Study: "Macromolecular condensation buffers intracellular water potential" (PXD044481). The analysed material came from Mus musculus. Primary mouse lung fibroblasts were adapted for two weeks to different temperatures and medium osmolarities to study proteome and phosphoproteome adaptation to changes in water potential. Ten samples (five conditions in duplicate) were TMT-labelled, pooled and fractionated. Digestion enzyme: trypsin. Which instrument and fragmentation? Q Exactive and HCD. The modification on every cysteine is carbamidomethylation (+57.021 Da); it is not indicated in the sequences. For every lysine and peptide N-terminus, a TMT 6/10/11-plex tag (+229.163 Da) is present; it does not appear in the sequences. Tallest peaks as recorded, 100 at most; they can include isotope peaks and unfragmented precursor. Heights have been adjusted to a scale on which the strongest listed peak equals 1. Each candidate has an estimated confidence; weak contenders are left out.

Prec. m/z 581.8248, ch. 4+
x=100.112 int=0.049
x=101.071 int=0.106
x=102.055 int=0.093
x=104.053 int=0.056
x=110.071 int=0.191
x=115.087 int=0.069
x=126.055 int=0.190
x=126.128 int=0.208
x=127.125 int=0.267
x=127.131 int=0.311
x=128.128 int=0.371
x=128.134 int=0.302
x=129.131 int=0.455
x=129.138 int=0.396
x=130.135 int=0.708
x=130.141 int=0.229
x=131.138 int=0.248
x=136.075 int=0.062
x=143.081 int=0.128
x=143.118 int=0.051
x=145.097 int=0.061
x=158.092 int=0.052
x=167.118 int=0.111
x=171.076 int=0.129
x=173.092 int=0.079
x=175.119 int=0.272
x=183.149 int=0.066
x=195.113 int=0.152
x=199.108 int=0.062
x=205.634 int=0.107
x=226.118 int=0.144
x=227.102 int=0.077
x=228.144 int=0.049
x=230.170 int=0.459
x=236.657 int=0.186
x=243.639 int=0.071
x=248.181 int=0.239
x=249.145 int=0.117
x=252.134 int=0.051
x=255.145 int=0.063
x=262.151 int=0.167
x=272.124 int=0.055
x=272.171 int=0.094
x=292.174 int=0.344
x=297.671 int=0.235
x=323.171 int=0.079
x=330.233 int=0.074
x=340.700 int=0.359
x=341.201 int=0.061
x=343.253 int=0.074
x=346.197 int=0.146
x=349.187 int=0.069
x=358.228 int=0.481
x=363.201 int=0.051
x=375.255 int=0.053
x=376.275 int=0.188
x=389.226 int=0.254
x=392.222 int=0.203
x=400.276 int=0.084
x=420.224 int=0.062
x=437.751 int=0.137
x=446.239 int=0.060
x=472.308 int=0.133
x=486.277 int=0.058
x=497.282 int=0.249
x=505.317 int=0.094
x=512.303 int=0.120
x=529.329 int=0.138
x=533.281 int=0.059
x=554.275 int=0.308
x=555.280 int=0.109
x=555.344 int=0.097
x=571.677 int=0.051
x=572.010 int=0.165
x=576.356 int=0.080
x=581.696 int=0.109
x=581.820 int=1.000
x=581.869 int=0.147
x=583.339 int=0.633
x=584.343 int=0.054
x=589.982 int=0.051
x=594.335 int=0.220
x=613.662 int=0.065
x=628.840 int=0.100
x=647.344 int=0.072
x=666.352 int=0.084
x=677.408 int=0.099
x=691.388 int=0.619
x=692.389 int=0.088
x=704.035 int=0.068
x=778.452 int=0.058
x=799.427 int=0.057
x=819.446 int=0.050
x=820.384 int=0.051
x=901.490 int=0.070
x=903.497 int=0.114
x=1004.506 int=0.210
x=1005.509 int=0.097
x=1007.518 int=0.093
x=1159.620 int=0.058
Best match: QPQPPPPPPPATAQPPPGAPR
Confidence: 90%
Elemental formula: C104[13C]4H167N28[15N]O28 | Theoretical neutral mass: 2323.2640 Da | Precursor error: +2.6 ppm | Bonds covered: 9 of 20 | Protein match: Striatin-interacting protein 1 (Strip1, Q8C079) | Residues: 17-37 | Protein's organism: Mus musculus | Observed mass: 2323.270 Da
Interpreted peaks:
ion	m/z
Imm-Q	101.071
reporter	126.128
reporter	127.125
reporter	127.131
reporter	128.128
reporter	128.134
reporter	129.131
reporter	129.138
reporter	130.135
reporter	130.141
reporter	131.138
y1-NH3	158.092
y1	175.119
internal PGA	226.118
cleaved tag	230.170
y5++	249.145
internal PPG	252.134
y2-NH3	255.145
y2	272.171
y6++	297.671
internal PQP	323.171
a1	330.233
y7++	346.197
internal PPPG	349.187
b1	358.228
internal PPPA	363.201
internal PQPP	420.224
y5	497.282
a3	555.344
precursor++++	581.820
y6	594.335
y13++	628.840
y7	691.388
y7 13C	692.389
y8	819.446
y12	1159.620